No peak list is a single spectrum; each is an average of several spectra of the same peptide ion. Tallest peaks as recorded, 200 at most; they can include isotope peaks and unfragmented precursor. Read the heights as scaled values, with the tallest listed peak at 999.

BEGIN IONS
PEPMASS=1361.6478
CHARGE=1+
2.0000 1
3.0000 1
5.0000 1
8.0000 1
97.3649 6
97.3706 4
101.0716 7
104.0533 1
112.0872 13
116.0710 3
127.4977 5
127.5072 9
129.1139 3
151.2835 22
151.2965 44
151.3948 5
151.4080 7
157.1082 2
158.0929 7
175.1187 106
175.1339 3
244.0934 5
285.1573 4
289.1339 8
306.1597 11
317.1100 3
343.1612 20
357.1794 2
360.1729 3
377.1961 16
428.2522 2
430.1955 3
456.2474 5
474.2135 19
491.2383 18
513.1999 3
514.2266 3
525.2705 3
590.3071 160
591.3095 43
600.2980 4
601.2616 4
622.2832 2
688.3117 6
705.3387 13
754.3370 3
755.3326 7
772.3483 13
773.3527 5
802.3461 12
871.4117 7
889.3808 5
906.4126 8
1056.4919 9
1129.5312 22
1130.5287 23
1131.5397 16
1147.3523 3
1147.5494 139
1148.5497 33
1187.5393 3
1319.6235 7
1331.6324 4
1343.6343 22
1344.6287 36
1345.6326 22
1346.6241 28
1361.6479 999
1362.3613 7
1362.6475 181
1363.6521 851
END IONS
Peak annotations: y1 +R = 175.1187; y2 +M = 306.1597; y3 +A = 377.1961; y4 +N = 491.2383; y5 +V = 590.3071; y6 +D = 705.3387; y8 +SN = 906.4126; y10 +QL = 1147.5494; b3 +VDQ = 343.1612; b4 +L = 456.2474; b7 +SND = 772.3483; b8 +V = 871.4117; b10 +NA = 1056.4919; b11 +M = 1187.5393; y1-H2O = 157.1082; y6-NH3 = 688.3117; y7-NH3 = 802.3461; y8-NH3 = 889.3808; y10-H2O = 1129.5312; y10-NH3 = 1130.5287; b7-H2O = 754.3370; a4 = 428.2522; p-H2O = 1343.6343; p-NH3 = 1344.6287; p = 1361.6479; internal VNA = 285.1573; internal SND = 317.1100; internal DQL = 357.1794; internal LSND = 430.1955; immonium Q = 101.0716; immonium M = 104.0533; immonium R-NH3 = 112.0872; immonium R = 129.1139; y5 iso1 = 591.3095; b7 iso1 = 773.3527; y10-NH3 iso1 = 1131.5397; y10 iso1 = 1148.5497; p-NH3 iso1 = 1345.6326; p-NH3 iso2 = 1346.6241; p iso1 = 1362.6475
Peptide matches:
* VDQLSNDVNAMR: very high, 99%
Matched intensity: 66%
Cleavages seen: 9 of 11
Protein's organism: Escherichia coli
Residues whose order the peaks leave open: V1-D2, S5-N6

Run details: The sample comes from Escherichia coli. Spectra were acquired by HCD fragmentation.